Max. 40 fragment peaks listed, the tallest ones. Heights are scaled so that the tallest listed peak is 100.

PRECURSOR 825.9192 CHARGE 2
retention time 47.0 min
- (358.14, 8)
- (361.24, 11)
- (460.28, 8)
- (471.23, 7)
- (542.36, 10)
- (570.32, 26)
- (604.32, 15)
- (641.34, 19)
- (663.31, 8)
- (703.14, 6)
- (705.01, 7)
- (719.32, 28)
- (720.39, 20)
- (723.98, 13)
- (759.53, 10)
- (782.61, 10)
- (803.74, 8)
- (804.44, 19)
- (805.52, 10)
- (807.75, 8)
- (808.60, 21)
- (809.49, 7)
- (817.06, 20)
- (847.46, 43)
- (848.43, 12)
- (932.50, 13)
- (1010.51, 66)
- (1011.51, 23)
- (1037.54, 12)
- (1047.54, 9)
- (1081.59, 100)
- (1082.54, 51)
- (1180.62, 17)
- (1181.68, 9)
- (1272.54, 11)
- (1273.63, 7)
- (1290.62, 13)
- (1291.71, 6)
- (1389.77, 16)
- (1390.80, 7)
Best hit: LEDLVAYQDGSVVSR
How sure: confident
PTMs: none
Mass error: -1.3 ppm
Explained intensity: 81%
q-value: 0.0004
Neutral mass: 1649.824 Da
Order not fixed by the main ion series: L1-E2, G10-S11, S14-R15
Ion assignments:
- 358.14: b3
- 361.24: y3
- 460.28: y4
- 471.23: b4
- 542.36: a5
- 570.32: b5
- 604.32: y6
- 641.34: b6
- 705.01: y13(2+)
- 719.32: y7
- 804.44: b7
- 805.52: b7 iso1
- 817.06: prec-H2O(2+)
- 847.46: y8
- 848.43: y8 iso1
- 932.50: b8
- 1010.51: y9
- 1011.51: y9 iso1
- 1047.54: b9
- 1081.59: y10
- 1082.54: y10 iso1
- 1180.62: y11
- 1181.68: y11 iso1
- 1272.54: b12-H2O
- 1290.62: b12
- 1291.71: b12 iso1
- 1389.77: b13

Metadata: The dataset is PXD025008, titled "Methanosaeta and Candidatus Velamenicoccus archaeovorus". Experimental condition: run type: fraction series; organism: Methanosaeta and Candidatus Velamenicoccus archaeovorus (enrichment culture); material: cells; medium: methanogenic medium with limonene as carbon source; fraction: gel slice 10. Proteolysis: trypsin. Measured on LTQ Orbitrap Velos (CID). Fragment m/z values are accurate only to about 0.5.